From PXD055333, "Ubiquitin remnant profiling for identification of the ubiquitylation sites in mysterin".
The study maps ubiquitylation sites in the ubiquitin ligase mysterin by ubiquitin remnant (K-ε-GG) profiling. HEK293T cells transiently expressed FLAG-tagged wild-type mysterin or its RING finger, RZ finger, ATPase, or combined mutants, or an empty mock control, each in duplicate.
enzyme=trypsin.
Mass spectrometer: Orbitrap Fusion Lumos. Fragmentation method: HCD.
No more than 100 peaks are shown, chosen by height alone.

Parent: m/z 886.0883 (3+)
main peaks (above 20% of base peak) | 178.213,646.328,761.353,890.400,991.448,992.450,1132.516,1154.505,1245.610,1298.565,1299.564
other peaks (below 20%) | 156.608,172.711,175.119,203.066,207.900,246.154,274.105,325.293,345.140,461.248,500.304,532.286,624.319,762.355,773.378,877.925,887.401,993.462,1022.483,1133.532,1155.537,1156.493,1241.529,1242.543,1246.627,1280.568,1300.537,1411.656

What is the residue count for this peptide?
24 residues long.

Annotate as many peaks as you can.
175.119: y1 +R
246.154: y2 +A
461.248: y4 +SQ
532.286: y5 +A
646.328: y6 +N
761.353: y7 +D
890.400: y8 +E
991.448: y9 +T
1154.505: y10 +Y
1241.529: y11 +S
1298.565: y12 +G
1411.656: y13 +L
203.066: b2 +SD
274.105: b3 +A
345.140: b4 +A
773.378: b7 +SK[+114.0429]V
1132.516: b10 +MVE
1245.610: b11 +L
1280.568: y12-H2O
762.355: y7 isotope
992.450: y9 isotope
1299.564: y12 isotope

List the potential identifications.
SDAASK[+114.0429]VMVELLGSYTEDNASQAR (confidence 0.99)

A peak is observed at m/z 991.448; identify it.
Identity of m/z 991.448: y9 - the last 9 residues (TEDNASQAR), charge 1+.

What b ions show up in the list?
b2, b3, b4, b7, b10 and b11.

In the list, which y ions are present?
y1, y2, y4, y5, y6, y7, y8, y9, y10, y11, y12 and y13.

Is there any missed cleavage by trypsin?
Missed cleavages: none.